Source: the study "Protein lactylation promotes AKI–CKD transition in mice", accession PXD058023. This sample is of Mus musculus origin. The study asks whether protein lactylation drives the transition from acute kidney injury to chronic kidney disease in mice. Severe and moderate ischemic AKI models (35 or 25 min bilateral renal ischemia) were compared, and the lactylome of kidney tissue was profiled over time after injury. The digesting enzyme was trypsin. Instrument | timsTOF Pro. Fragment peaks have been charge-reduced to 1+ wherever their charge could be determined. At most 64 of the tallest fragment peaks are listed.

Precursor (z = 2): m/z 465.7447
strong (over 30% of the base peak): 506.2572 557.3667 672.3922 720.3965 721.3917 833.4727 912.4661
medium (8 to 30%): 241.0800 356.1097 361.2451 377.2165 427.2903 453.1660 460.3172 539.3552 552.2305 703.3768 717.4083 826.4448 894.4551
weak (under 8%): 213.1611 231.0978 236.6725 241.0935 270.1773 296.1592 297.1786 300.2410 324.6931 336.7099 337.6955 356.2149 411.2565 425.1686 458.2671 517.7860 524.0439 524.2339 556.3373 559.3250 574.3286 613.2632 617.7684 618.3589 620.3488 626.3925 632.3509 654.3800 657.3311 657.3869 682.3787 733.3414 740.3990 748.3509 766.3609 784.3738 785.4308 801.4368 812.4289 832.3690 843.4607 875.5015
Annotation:
y2+ +K(+86.04)K	361.2451
y3+ +V	460.3172
y4+ +P	557.3667
y5+ +D	672.3922
y6+ +E	801.4368
b6+	784.3738
y4-H2O+	539.3552
y5-H2O+	654.3800
b2-H2O+	241.0800
b3-H2O+	356.1097
b4-H2O+	453.1660
b5-H2O+	552.2305
b6-H2O+	766.3609
a2+	231.0978
Candidate sequences:
1. EEDPVK(+86.04)K (confidence 90%)
Formula: C40H67N9O16
Calculated mass: 929.4706 Da
Mass error: +4.6 ppm
Share of listed intensity explained: 37%
Backbone bonds with an ion: 6 of 6
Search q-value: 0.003
Protein match: Heterogeneous nuclear ribonucleoprotein A/B (Hnrnpab, Q99020)
Protein's organism: Mus musculus
Observed mass: 929.475 Da
Order taken from the database: none